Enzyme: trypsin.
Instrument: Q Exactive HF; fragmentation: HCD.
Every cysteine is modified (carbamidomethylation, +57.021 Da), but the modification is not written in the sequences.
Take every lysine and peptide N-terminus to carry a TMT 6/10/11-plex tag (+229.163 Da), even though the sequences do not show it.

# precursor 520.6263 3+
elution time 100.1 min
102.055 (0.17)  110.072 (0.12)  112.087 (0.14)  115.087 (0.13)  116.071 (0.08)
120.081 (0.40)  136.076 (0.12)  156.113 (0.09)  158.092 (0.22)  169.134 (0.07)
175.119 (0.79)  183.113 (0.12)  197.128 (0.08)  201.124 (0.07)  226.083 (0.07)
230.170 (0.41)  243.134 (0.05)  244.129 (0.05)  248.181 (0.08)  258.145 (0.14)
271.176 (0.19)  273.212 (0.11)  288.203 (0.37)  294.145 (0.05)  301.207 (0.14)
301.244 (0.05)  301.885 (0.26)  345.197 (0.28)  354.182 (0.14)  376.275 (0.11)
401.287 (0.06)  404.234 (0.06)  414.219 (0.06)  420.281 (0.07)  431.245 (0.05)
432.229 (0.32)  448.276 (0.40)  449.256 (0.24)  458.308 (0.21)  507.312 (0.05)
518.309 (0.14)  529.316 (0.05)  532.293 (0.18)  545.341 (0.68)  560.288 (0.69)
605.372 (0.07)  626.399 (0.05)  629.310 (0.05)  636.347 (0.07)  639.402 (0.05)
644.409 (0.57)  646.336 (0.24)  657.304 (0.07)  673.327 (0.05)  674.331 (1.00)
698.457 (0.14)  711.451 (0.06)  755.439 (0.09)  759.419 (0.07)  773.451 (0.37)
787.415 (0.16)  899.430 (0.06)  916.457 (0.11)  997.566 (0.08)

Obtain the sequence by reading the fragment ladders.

Given a precursor m/z of 520.6263 and a charge of 3+, the neutral mass equals 1558.857 Da.

Series: y; read from: C-terminus; start: water plus a proton (19.018):
y1 175.119: +156.101 = R
y2 288.203: +113.084 = L/I
y3 401.287: +113.084 = L/I
y4 458.308: +57.021 = G
y5 545.341: +87.033 = S
y6 644.409: +99.068 = V
y7 773.451: +129.042 = E
From: last y ion; to: whole peptide (MH+); difference: 786.41 = residues not identified by this step

b-ion series, N-terminus onward, starting at 1.007 (a proton):
b1 345.197: +344.190 = D with the terminal +229.16
b2 432.229: +87.032 = S
b3 560.288: +128.059 = Q
b4 674.331: +114.043 = N
b5 787.415: +113.084 = L/I
b6 916.457: +129.042 = E

Assigned peptide DSQNLEVSGLLR, theoretical mass 1558.852 Da. Caveat: nothing in these steps tells L from I.

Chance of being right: 99%
Annotated peaks:
b_4	674.33
y_1	175.12
b_3	560.29
y_5	545.34
y_6	644.41
cleaved tag	230.17
y_2	288.20
y_7	773.45
b_2	432.23
b_1	345.20
a_4	646.34
y_1-NH3	158.09
y_4	458.31
y_2-NH3	271.18
a_3	532.29
E immonium	102.06
b_5	787.42
R-NH3 immonium	112.09
internal SGL	258.15
b_6	916.46
y_7-H2O	755.44
a_5	759.42
b_4-NH3	657.30
y_3	401.29
a_2	404.23
b_2-H2O	414.22
b_6-NH3	899.43
internal LE	243.13
internal VSG	244.13
y_6-H2O	626.40